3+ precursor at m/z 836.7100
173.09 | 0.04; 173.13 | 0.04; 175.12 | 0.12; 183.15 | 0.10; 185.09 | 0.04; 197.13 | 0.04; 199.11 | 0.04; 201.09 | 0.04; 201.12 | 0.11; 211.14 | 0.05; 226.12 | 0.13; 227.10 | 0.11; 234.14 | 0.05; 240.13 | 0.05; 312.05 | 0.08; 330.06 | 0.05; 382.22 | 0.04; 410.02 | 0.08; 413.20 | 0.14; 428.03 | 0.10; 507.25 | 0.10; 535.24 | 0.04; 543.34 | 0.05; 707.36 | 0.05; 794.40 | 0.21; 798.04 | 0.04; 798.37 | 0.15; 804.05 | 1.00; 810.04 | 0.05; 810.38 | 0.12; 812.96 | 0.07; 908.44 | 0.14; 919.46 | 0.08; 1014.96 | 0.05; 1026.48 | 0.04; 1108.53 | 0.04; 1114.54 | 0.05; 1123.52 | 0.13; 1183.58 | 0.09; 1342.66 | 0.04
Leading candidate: RGVS[Phospho]GDRDENSFSLNSSLSSSAR
ID confidence: high, 90%
Formula: C96H159N34O43P; Calculated monoisotopic mass: 2507.1038 Da; Intensity explained: 51%; Bond coverage: 7 of 22; Neutral mass: 2507.108 Da; Stretches of unproven order: R1-S4, G5-N10, S11-L14, S17-L18, S19-A22
Assigned peaks:
m/z 175.12: y1
m/z 507.25: y5
m/z 707.36: y7
m/z 794.40: y8
m/z 908.44: y9
m/z 1342.66: y13
m/z 1014.96: y19++
m/z 382.22: b4-H3PO4
m/z 413.20: b8-H3PO4++
m/z 804.05: precursor-H3PO4+++
m/z 173.13: int. SL-CO
m/z 201.12: int. SL

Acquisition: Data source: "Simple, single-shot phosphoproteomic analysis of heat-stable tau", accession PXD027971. The study covers Macaca mulatta and Rattus norvegicus. Recorded for this sample: material: dorsolateral prefrontal cortex; time: 25.3 years of age; age group: aged; extract: heat-stable fraction, TiO2 phosphopeptide enrichment. The digestion used trypsin. Which instrument? Q Exactive.